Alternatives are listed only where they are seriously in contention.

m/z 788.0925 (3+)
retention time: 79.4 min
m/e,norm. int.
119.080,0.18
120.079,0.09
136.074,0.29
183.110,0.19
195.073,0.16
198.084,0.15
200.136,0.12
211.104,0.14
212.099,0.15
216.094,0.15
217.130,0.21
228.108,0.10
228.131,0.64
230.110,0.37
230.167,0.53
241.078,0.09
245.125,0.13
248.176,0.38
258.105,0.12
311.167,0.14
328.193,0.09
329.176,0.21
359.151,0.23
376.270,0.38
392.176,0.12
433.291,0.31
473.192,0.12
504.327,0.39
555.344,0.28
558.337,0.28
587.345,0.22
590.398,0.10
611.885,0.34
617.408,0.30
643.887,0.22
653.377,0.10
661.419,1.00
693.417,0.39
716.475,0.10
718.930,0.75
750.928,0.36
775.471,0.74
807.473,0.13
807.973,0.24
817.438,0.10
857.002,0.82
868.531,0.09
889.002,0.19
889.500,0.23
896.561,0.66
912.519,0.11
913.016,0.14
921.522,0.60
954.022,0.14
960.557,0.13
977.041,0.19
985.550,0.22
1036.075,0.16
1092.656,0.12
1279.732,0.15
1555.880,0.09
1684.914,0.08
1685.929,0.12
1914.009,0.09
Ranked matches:
- INTQEYLDVLGRPM[Oxidation]VLAGK[TMT6plex] (0.98)
PTMs: oxidation on M14 and a TMT 6/10/11-plex tag on K19 | Precursor mass error: -15.7 ppm | Bond coverage: 14 of 18 | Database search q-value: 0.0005 | Protein: Voltage-dependent calcium channel subunit alpha-2/delta-2 (Cacna2d2, Q6PHS9) | Species: Mus musculus | Precursor neutral mass: 2361.256 Da | Order not shown by the fragments: I1-N2, Q4-E5, G11-R12, P13-M14
Ion assignments: imm. Y = 136.074; a2+ = 200.136; b2-NH3+ = 211.104; b2+ = 228.131; whole tag = 230.167; b3-H2O+ = 311.167; b3+ = 329.176; int TQE = 359.151; y1+ = 376.270; int YLD = 392.176; y2+ = 433.291; int NTQE = 473.192; y3+ = 504.327; y9-CH4SO++ = 555.344; y9++ = 587.345; y10-CH4SO++ = 611.885; y4+ = 617.408; y10++ = 643.887; y11-CH4SO++ = 661.419; y11++ = 693.417; y5+ = 716.475; y12-CH4SO++ = 718.930; y12++ = 750.928; y13-CH4SO++ = 775.471; y13++ = 807.473; y13++ isotope = 807.973; y14-CH4SO++ = 857.002; y14++ = 889.002; y14++ isotope = 889.500; y7-CH4SO+ = 896.561; y7+ = 960.557

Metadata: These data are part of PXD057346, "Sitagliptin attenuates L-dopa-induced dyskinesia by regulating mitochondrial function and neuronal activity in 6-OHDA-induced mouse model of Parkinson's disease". The sample analysed here came from Mus musculus. Sample conditions: run type: fraction series; material: striatum; mixed conditions: vehicle + L-dopa and sitagliptin + L-dopa; fraction: fraction 07. Digestion of the proteins employed trypsin. Instrument = Orbitrap Exploris 240; fragmentation = HCD.